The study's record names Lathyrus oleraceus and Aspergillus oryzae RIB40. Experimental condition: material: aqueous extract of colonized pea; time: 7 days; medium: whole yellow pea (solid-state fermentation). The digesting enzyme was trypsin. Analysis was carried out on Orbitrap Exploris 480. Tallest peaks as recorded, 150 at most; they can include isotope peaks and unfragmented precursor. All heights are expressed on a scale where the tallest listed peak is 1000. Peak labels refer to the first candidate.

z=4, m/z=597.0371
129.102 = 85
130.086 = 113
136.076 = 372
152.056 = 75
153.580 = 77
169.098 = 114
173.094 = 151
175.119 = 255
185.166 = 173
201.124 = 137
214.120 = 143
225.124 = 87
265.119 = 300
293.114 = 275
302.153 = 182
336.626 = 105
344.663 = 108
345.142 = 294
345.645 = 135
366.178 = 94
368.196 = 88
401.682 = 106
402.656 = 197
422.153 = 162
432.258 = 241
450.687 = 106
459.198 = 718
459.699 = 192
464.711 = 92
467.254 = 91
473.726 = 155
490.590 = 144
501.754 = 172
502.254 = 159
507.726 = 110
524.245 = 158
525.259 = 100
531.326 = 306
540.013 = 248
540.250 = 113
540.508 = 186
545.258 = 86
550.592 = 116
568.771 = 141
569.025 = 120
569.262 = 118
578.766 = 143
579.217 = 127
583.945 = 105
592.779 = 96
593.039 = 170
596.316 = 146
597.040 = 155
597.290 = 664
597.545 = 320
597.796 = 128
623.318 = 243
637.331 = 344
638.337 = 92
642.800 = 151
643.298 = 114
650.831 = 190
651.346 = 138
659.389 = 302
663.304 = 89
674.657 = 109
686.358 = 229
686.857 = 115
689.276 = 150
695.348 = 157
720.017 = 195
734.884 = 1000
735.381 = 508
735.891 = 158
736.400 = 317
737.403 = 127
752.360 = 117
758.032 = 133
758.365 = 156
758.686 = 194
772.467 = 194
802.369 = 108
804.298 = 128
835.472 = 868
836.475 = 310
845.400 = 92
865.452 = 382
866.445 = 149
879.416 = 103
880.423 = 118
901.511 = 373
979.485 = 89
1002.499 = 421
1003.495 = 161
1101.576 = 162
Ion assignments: y1 +R 175.119; y4 +AYD 524.245; y5 +L 637.331; y6 +V 736.400; y7 +E 865.452; y8 +H 1002.499; y8++ 501.754; y9 +V 1101.576; y11++ +AQ 650.831; y12++ +A 686.358; y13++ +P 734.884; y20++++ 540.013; y21+++ +D 758.032; y21++++ 568.771; b3 +IDH 366.178; b7++ 344.663; b8 +N 802.369; b8++ 401.682; b9++ +D 459.198; b10++ +P 507.726; b12++ +AA 578.766; b13++ +Q 642.800; b16+++ +VHE 550.592; b9-NH3++ 450.687; a2 201.124; precursor-NH3++++ 592.779; precursor++++ 597.040; internal-PA 169.098; internal-PAAQ 368.196; Imm-Y 136.076; b9++ isotope 459.699; y8++ isotope 502.254; y21++++ isotope 569.025; y5 isotope 638.337; b13++ isotope 643.298; y12++ isotope 686.857; y13++ isotope 735.381; y6 isotope 737.403; y21+++ isotope 758.365; y8 isotope 1003.495
Candidates:
1) IDHAGHGNDPAAQVHEVLAYDR (0.99)
Modified residues: none; Mass error: -2.7 ppm; Explained intensity: 46%; Species: Aspergillus oryzae; Neutral mass: 2384.119 Da
Looks chimeric with: YEELQVTVGR, 2+, precursor 597.31. Ions: b2 293.114; y4 432.258; y5 531.326; y6 659.389; b5 663.304; y7 772.467; y8 901.511